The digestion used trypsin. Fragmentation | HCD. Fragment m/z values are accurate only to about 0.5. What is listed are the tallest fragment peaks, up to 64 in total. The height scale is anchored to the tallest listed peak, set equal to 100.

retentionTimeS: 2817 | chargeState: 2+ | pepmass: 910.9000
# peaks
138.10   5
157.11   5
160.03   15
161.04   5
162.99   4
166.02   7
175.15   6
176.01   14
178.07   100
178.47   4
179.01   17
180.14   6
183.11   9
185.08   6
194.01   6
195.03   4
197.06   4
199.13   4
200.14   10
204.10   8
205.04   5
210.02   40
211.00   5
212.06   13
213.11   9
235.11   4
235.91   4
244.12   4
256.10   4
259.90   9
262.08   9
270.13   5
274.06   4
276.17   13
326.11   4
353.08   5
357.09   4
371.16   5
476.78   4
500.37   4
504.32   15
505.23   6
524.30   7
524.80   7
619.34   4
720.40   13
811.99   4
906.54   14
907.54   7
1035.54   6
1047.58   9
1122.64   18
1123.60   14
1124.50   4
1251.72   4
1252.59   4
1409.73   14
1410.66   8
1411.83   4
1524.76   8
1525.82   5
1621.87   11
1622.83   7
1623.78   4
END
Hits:
  AQPDGTESEWTDVETR [99%]
Modified residues: none
Molecular formula: C75H113N21O32
Calculated monoisotopic mass: 1819.7861 Da
Precursor error: -0.3 ppm
Matched intensity: 33%
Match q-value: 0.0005
Measured neutral mass: 1819.785 Da
Specificity: one end was not made by the enzyme
Labelled peaks: 175.15 (y1+), 276.17 (y2+), 504.32 (y4+), 619.34 (y5+), 720.40 (y6+), 906.54 (y7+), 1035.54 (y8+), 1122.64 (y9+), 1251.72 (y10+), 1409.73 (y12+), 1524.76 (y13+), 1621.87 (y14+), 200.14 (b2+), 183.11 (b2-NH3+), 505.23 (y4+ isotope), 907.54 (y7+ isotope), 1123.60 (y9+ isotope), 1252.59 (y10+ isotope), 1410.66 (y12+ isotope), 1525.82 (y13+ isotope), 1622.83 (y14+ isotope)